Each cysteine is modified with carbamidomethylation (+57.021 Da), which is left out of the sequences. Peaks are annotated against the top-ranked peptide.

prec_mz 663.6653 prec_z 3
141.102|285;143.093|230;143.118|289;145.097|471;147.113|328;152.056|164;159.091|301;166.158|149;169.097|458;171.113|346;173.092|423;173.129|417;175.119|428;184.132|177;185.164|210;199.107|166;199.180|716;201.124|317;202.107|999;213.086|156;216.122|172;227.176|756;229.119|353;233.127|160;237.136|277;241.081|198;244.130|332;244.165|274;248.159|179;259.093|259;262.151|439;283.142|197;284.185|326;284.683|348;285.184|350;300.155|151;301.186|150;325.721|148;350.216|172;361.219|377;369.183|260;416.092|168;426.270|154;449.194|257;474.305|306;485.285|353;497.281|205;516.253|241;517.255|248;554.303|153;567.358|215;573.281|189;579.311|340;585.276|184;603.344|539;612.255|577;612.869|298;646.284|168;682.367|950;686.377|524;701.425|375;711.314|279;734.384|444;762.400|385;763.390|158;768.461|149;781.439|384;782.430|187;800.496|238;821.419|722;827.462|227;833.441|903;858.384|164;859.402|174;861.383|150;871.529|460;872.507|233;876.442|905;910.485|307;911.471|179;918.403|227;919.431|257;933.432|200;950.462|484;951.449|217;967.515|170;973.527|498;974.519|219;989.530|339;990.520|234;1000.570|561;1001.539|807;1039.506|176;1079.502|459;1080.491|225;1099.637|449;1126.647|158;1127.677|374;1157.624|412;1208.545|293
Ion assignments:
175.119	y1 +R
262.151	y2 +S
361.219	y3 +V
474.305	y4 +L
603.344	y5 +E
734.384	y6 +M
821.419	y7 +S
950.462	y8 +E
1079.502	y9 +E
1208.545	y10 +E
237.136	b2 +HV
350.216	b3 +I
497.281	b4 +F
554.303	b5 +G
682.367	b6 +Q
781.439	b7 +V
910.485	b8 +E
1039.506	b9 +E
933.432	y8-NH3
Best hit: HVIFGQVEEESMELVSR [high, 99%]
Elemental formula: C86H137N23O29S
Theoretical neutral mass: 1987.9673 Da
Error: +3.4 ppm
Share of listed intensity explained: 22%
Organism: Ectocarpus siliculosus
Measured neutral mass: 1987.974 Da
Order not shown by the fragments: H1-V2

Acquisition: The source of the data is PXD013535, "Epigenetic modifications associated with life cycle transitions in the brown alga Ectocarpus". The sample derives from Ectocarpus siliculosus. The sample: strain: Ec32; material: histones from isolated nuclei; extract: acid-extracted histones, SDS-PAGE gel band, protease digest. The proteins had been digested by trypsin. Instrument and fragmentation method: Q Exactive HF-X, HCD.